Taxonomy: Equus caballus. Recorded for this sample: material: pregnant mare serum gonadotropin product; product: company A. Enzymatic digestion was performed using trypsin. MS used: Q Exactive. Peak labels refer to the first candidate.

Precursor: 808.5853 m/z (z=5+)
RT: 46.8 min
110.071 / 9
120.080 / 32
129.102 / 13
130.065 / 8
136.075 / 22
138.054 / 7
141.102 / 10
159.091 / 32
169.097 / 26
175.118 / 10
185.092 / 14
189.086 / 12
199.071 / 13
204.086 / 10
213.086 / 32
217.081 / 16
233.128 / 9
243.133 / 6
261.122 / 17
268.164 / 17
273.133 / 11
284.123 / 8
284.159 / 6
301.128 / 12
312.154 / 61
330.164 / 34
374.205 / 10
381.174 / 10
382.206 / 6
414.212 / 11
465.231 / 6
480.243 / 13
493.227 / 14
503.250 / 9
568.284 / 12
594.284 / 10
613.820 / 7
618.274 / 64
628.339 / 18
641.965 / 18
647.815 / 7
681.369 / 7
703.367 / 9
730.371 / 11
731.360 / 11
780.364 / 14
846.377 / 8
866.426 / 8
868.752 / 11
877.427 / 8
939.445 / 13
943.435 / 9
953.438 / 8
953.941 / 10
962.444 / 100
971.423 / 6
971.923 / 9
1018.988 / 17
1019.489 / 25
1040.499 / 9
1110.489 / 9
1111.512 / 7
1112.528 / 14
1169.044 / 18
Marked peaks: 175.12 y1 +R, 628.34 y5, 613.82 y10 2+, 480.24 y12 3+ +PD, 962.44 y16 2+, 641.97 y16 3+, 1018.99 y17 2+ +I, 1169.04 y19 2+ +NW, 868.75 y22 3+ +PAV, 939.45 y24 3+ +PD, 217.08 b2 +DT, 330.16 b3 +L, 493.23 b4 +Y, 866.43 b7 +PYL, 1110.49 b9 +ED, 414.21 y3-H2O, 953.44 y16-H2O 2+, 199.07 b2-H2O, 312.15 b3-H2O, 189.09 a2, 465.23 a4, 141.10 internal PA-CO, 169.10 internal PA, 185.09 internal PD-CO, 213.09 internal PD, 233.13 internal YP-CO, 243.13 internal LE, 261.12 internal YP, 268.16 internal PAV, 273.13 internal NW-CO, 284.12 internal DPA, 301.13 internal NW, 374.21 internal LYP, 381.17 internal PDPA, 382.21 internal PAVN, 503.25 internal PYLE, 568.28 internal PAVNW, 594.28 internal PDPAVN, 618.27 internal PYLED, 681.37 internal PAVNWI, 731.36 internal PYLEDI, 110.07 imm(H), 120.08 imm(F), 136.08 imm(Y), 159.09 imm(W), 953.94 y16-H2O 2+ isotope, 1019.49 y17 2+ isotope
Ranked matches:
  DTLYPYLEDIPDPAVNWIPC[Carbamidomethyl]NNPDRFGHTPVQER, probability 90%
Modifications: carbamidomethylation on C20
Elemental formula: C181H264N48O56S
Theoretical neutral mass: 4037.9007 Da
Precursor mass error: -2.6 ppm
Intensity explained: 85%
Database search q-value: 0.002
Protein match: Pantetheinase (VNN1, F6Z129)
Protein's organism: Equus caballus
Precursor neutral mass: 4037.890 Da
Order taken from the database: D1-T2, P5-L7, E8-D9, P11-D12, P13-V15, N16-W17, P19-N22, P23-D24, R25-T29, P30-E33